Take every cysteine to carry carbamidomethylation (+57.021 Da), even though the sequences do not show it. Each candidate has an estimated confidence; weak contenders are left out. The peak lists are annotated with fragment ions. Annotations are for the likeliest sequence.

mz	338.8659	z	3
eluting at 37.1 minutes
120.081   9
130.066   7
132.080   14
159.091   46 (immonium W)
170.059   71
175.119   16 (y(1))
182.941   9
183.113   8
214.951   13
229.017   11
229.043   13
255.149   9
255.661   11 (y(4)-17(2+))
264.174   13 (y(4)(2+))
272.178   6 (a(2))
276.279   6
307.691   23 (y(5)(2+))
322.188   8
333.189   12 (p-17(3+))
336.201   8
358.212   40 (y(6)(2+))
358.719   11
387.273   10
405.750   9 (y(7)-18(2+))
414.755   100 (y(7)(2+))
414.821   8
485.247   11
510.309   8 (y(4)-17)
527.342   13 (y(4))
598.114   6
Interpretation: WLTSPVRR (0.99)
Modified residues: none; Formula: C46H75N15O11; Error: -1.2 ppm; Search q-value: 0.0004; Precursor neutral mass: 1013.576 Da; Order taken from the database: P5-R7

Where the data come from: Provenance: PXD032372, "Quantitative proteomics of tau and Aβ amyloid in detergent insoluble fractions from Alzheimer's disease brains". This one is from Homo sapiens. For digestion, trypsin was used. Instrument: Orbitrap Eclipse (fragmentation by HCD).